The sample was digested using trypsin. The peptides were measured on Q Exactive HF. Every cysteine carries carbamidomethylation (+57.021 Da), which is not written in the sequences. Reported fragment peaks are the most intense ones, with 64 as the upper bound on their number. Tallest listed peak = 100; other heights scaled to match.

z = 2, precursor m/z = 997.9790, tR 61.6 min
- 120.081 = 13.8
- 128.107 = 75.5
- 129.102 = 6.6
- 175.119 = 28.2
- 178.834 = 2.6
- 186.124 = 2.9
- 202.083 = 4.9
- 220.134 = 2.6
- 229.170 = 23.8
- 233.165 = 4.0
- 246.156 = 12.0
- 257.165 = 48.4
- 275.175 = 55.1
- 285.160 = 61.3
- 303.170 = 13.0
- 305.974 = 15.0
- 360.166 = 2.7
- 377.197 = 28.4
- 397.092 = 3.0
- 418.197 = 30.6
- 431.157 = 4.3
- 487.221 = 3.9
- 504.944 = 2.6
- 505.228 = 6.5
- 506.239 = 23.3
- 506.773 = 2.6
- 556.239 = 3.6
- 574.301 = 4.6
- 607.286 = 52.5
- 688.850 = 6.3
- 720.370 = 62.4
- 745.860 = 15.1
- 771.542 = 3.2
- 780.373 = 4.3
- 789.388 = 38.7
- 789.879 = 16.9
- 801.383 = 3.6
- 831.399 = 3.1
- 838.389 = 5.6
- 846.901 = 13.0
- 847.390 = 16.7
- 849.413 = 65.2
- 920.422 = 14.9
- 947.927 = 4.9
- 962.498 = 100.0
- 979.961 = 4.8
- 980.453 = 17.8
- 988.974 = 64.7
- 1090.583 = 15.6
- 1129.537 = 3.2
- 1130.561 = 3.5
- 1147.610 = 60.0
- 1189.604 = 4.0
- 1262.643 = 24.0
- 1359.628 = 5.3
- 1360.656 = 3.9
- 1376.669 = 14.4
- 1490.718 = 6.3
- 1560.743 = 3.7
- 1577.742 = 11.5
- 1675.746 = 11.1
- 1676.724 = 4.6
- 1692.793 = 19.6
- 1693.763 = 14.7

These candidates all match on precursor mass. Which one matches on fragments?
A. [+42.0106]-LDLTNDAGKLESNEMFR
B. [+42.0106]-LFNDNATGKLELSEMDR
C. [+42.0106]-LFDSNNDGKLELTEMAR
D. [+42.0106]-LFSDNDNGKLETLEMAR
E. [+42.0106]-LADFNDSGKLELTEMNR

Choice C, [+42.0106]-LFDSNNDGKLELTEMAR. Matches among the b and y ions: 2 for A, 6 for B, 24 for C, 19 for D and 2 for E.

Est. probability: 0.85
Peak labels: 120.081 -> imm. F, 128.107 -> a1, 175.119 -> y1, 186.124 -> int(GK), 202.083 -> int(SN), 246.156 -> y2, 275.175 -> a2, 285.160 -> b2-H2O, 303.170 -> b2, 360.166 -> y3-NH3, 377.197 -> y3, 418.197 -> b3, 487.221 -> b4-H2O, 505.228 -> b4, 506.239 -> y4, 574.301 -> y10^2+, 607.286 -> y5, 688.850 -> y12^2+, 720.370 -> y6, 745.860 -> y13^2+, 780.373 -> y14-H2O^2+, 789.388 -> y14^2+, 801.383 -> b14-NH3^2+, 831.399 -> y7-H2O, 838.389 -> y15-NH3^2+, 846.901 -> y15^2+, 849.413 -> y7, 920.422 -> y16^2+, 962.498 -> y8, 988.974 -> prec-H2O^2+, 1090.583 -> y9, 1129.537 -> b10-NH3, 1147.610 -> y10, 1262.643 -> y11, 1376.669 -> y12, 1490.718 -> y13, 1560.743 -> y14-NH3, 1577.742 -> y14, 1675.746 -> y15-NH3, 1692.793 -> y15